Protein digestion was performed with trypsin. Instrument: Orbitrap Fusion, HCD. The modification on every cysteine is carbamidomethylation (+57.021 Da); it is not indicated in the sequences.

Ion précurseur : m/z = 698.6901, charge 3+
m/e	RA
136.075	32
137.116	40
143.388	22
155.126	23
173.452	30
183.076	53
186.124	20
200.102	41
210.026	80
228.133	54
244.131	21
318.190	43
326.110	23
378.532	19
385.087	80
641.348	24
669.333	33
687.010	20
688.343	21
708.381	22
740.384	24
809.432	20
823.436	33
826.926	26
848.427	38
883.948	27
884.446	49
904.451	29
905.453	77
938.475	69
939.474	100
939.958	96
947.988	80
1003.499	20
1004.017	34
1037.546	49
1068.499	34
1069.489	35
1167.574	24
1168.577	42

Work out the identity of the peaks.
immonium Y 136.08, y1-H2O 137.12, y1 155.13, b2-NH3 183.08, b2 200.10, int(SGV) 244.13, y2 318.19, y6 708.38, y7 809.43, y14++ 826.93, y15++ 883.95, y15++ isotope 884.45, y8 938.48, y16-NH3++ 939.47, y16++ 947.99, y17-NH3++ 1003.50, y9 1037.55

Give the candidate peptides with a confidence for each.
AQQNNVEHK[+8.0142]VETFSGVYK[+8.0142] (99%)

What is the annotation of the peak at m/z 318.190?
The m/z 318.190 peak is y2, meaning the last 2 residues (YK), charge 1+.

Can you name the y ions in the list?
y1, y2, y6, y7, y8, y9, y14, y15 and y16.

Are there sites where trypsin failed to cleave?
Missed cleavages: none.

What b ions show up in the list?
b2.